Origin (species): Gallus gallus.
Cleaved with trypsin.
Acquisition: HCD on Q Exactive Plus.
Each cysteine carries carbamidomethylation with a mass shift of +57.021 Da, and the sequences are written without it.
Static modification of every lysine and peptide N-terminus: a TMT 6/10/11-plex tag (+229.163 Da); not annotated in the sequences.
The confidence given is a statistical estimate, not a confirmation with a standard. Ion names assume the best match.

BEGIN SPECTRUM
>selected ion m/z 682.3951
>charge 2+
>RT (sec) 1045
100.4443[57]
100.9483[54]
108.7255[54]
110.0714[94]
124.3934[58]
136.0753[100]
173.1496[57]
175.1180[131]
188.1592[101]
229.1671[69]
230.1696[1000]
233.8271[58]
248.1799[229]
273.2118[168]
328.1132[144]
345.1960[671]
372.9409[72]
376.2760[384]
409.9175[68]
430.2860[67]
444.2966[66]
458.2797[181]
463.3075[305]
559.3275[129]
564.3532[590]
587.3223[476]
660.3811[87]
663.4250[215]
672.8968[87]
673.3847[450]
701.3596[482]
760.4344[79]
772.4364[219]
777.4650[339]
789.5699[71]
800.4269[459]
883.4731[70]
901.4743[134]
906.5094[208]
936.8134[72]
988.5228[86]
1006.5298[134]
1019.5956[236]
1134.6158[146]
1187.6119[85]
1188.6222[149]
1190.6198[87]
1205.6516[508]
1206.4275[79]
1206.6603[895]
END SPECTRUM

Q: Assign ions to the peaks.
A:
ion	m/z
y1	376.2760
y2	463.3075
y3	564.3532
y4	663.4250
y5	777.4650
y6	906.5094
y7	1019.5956
b1	345.1960
b2	458.2797
b3	587.3223
b4	701.3596
b5	800.4269
b6	901.4743
b7	988.5228
y5-17	760.4344
b6-18	883.4731
a2	430.2860
a3	559.3275
a5	772.4364
precursor-18(2+)	673.3847
intact tag	230.1696

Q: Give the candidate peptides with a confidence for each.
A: {"DLENVTSK": "99%"}

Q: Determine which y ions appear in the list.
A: y1, y2, y3, y4, y5, y6 and y7.

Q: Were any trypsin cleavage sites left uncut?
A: Count: 0.